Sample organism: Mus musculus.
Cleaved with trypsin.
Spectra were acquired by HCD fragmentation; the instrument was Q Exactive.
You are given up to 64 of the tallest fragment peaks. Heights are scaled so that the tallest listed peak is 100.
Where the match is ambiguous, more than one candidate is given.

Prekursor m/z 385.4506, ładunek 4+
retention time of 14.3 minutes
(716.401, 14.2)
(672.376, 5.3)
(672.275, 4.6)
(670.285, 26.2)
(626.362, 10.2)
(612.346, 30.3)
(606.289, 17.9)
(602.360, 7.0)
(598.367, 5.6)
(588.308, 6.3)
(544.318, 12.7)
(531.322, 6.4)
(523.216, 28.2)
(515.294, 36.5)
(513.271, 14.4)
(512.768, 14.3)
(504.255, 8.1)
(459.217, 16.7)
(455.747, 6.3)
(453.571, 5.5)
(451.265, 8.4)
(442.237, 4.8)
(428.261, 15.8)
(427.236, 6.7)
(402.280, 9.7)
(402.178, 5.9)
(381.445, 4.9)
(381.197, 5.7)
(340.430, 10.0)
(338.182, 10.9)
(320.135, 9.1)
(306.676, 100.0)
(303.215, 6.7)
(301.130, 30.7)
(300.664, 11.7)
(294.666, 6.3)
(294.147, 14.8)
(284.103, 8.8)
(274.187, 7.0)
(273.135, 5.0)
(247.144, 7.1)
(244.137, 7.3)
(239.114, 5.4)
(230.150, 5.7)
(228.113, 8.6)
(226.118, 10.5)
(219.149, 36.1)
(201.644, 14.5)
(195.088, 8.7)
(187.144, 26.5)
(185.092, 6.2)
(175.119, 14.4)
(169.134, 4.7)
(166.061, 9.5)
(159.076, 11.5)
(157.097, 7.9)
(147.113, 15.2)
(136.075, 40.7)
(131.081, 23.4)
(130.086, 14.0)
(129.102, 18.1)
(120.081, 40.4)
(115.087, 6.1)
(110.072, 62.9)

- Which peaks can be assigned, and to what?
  {"147.113": "y1", "303.215": "y2", "402.280": "y3", "201.644": "y3(2+)", "531.322": "y4", "602.360": "y5", "716.401": "y6", "427.236": "y7(2+)", "455.747": "y8(2+)", "512.768": "y9(2+)", "301.130": "b2", "402.178": "b3", "129.102": "y1-H2O", "130.086": "y1-NH3", "504.255": "y9-NH3(2+)", "273.135": "a2", "381.197": "prec-NH3(4+)", "110.072": "imm(H)", "136.075": "imm(Y)", "381.445": "prec-NH3(4+) iso1", "513.271": "y9(2+) iso1"}

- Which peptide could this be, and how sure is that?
  YHTINGHNAEVRK
Reliability: 0.99

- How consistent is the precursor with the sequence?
  theoretical_mz=385.4510; error=-1.1 ppm.

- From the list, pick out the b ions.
  b2 and b3.

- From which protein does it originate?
  Heterogeneous nuclear ribonucleoproteins A2/B1 (Hnrnpa2b1, O88569), residues 174 to 186.